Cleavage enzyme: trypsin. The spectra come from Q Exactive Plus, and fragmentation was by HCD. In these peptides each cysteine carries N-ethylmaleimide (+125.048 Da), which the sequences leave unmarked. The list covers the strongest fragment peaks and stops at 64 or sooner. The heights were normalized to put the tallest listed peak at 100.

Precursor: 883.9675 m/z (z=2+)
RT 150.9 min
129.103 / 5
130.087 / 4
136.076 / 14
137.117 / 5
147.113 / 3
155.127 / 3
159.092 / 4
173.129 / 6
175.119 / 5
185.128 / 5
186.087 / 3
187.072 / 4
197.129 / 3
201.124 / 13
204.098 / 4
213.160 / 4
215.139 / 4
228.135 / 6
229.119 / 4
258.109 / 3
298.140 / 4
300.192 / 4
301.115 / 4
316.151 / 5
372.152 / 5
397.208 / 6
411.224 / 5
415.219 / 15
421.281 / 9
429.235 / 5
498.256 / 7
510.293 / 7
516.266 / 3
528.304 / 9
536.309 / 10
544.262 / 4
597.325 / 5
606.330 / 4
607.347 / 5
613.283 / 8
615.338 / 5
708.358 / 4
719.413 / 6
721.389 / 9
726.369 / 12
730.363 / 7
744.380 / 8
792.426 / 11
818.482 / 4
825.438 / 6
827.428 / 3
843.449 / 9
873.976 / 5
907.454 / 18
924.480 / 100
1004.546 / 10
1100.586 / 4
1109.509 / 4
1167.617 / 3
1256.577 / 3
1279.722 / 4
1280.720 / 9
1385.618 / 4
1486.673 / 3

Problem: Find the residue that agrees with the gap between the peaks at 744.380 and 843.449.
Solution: The gap is 99.069, which matches valine (V), residue mass 99.068.

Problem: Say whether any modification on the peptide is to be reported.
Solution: The answer is no.

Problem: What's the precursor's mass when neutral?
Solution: 1765.920 Da; that is (m/z − 1.00728) times 2.

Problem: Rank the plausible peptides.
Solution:
- SLVDISEVPPLIDANAN (99%)

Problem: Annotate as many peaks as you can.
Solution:
ion	m/z
y2	204.098
y8	827.428
y9	924.480
b2	201.124
b3	300.192
b4	415.219
b5	528.304
b6	615.338
b7	744.380
b8	843.449
y2-H2O	186.087
y2-NH3	187.072
y3-NH3	301.115
y4-NH3	372.152
y9-NH3	907.454
b4-H2O	397.208
b5-H2O	510.293
b6-H2O	597.325
b7-H2O	726.369
b8-H2O	825.438
a2	173.129
int VP	197.129
int LV	213.160
int DI	229.119
int DIS-H2O	298.140
int DIS	316.151
int PPLI	421.281
int ISEV	429.235
int PPLID	536.309
int PPLIDA	607.347